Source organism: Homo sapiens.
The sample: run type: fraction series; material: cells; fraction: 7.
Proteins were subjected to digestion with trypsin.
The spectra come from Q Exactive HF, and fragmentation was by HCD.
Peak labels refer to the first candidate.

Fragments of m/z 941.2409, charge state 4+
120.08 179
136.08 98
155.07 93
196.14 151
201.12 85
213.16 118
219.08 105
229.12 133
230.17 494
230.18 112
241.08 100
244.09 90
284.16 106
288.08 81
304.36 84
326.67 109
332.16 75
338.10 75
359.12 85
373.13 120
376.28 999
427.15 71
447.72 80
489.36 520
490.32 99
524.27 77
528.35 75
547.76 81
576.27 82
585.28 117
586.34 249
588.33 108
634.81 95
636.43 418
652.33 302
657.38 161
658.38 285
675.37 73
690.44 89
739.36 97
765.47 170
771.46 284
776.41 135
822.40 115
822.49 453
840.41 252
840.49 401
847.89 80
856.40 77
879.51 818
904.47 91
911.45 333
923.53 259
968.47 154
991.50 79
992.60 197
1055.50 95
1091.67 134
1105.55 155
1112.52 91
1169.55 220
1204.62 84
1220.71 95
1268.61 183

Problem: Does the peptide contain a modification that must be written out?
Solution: Yes, the peptide carries a TMT 6/10/11-plex tag on the N-terminus, oxidation on M1, oxidation on M17 and a TMT 6/10/11-plex tag on K32.

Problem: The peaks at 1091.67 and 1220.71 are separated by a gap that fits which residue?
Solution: Observed difference: 129.04. Matching residue: glutamate (E). Residue mass: 129.04.

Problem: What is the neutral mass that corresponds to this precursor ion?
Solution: First m/z − 1.00728, then × 4: 3760.934 Da.

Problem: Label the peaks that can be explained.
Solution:
y1 +K(tmt) 376.28
y2 +L 489.36
y3 +F 636.43
y4 +E 765.47
y5 +G 822.49
y6 +G 879.51
y7 +L 992.60
y8 +V 1091.67
y9 +E 1220.71
b2 +(tmt)-M(ox)F 524.27
b3 +Q 652.33
b4 +S 739.36
b5 +T 840.41
b6 +A 911.45
b7 +G 968.47
b8 +S 1055.50
b9 +G 1112.52
b10 +G 1169.55
b11 +V 1268.61
b3-CH4SO 588.33
b4-CH4SO 675.37
b5-CH4SO 776.41
b5-H2O 822.40
b7-CH4SO 904.47
b8-CH4SO 991.50
b10-CH4SO 1105.55
b11-CH4SO 1204.62
internal VE-CO 201.12
internal LV 213.16
internal M(ox)A 219.08
internal VE 229.12
internal GGE 244.09
internal ALM(ox) 332.16
internal QED 373.13
imm. F 120.08
intact tag 230.17

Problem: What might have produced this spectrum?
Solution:
1. (tmt)-M(ox)FQSTAGSGGVQEDALM(ox)AVSTLVEVLGGEFLK(tmt) (0.99)